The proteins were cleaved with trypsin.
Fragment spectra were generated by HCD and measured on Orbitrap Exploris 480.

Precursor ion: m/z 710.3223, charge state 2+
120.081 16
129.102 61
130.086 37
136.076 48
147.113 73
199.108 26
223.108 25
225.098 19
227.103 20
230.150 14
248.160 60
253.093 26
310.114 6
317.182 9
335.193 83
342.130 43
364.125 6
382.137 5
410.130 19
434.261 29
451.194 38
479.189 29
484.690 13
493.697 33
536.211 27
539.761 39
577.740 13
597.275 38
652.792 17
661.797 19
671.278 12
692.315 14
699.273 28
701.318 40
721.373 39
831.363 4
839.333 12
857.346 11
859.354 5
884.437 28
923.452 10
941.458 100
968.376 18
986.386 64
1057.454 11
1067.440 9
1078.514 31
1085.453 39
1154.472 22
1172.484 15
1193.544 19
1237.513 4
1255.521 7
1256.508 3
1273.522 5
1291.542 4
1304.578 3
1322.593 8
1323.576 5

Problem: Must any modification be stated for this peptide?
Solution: Negative.

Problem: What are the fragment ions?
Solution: y1 (147.113) | y2 (248.160) | y3 (335.193) | y4 (434.261) | y7 (721.373) | y8 (884.437) | y9 (941.458) | y10 (1078.514) | y10++ (539.761) | y11 (1193.544) | y11++ (597.275) | y12 (1322.593) | y12++ (661.797) | b2 (227.103) | b3 (342.130) | b4 (479.189) | b5 (536.211) | b6 (699.273) | b8 (857.346) | b9 (986.386) | b9++ (493.697) | b10 (1085.453) | b11 (1172.484) | y1-H2O (129.102) | y1-NH3 (130.086) | y2-H2O (230.150) | y3-H2O (317.182) | y9-H2O (923.452) | y12-H2O (1304.578) | y12-H2O++ (652.792) | b8-H2O (839.333) | b9-H2O (968.376) | b9-H2O++ (484.690) | b10-H2O (1067.440) | b11-H2O (1154.472) | b11-H2O++ (577.740) | b12-H2O (1255.521) | a2 (199.108) | a4 (451.194) | a6 (671.278) | a10 (1057.454) | precursor-H2O++ (701.318) | DH-CO internal (225.098) | DH internal (253.093) | DHG internal (310.114) | EDH-H2O internal (364.125) | EDH internal (382.137) | imm(Y) (136.076)

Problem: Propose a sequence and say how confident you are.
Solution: PEDHGYGTEVSTK
Confidence in the match: very strong
Other contenders: none